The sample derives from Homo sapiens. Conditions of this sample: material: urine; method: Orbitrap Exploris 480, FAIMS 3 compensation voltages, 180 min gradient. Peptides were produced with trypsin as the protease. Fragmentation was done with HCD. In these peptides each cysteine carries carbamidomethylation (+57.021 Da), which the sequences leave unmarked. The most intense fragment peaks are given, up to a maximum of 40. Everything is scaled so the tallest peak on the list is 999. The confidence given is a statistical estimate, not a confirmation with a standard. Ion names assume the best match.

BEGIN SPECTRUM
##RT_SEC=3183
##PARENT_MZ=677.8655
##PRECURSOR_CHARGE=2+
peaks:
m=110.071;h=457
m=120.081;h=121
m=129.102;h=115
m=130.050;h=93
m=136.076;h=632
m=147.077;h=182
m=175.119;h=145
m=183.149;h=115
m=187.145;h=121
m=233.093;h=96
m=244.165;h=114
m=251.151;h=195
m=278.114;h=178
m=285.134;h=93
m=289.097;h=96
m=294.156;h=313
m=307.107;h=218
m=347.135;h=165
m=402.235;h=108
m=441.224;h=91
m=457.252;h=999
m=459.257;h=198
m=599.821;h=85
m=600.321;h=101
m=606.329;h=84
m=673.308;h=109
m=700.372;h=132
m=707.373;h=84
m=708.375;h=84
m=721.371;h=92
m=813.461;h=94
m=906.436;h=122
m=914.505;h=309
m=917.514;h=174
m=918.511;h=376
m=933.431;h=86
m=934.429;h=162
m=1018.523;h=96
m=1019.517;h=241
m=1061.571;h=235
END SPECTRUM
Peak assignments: 110.071 = imm H | 120.081 = imm F | 129.102 = a1 | 175.119 = y1 | 285.134 = HF internal | 294.156 = b2 | 441.224 = b3 | 457.252 = y4 | 599.821 = y10^2 | 600.321 = y10^2 iso1 | 700.372 = y6 | 813.461 = y7 | 914.505 = y8 | 1061.571 = y9
ID: (+43.01)-LHFTIKDPANR
Confidence: fairly confident
PTMs: carbamylation on the N-terminus; Formula: C60H95N19O17; Precursor mass error: +0.8 ppm; Protein: Lysosomal alpha-glucosidase (GAA, P10253); Protein positions: 179-189; Protein's organism: Homo sapiens; Neutral mass: 1353.716 Da; Residues whose order the peaks leave open: K6-D7, P8-N10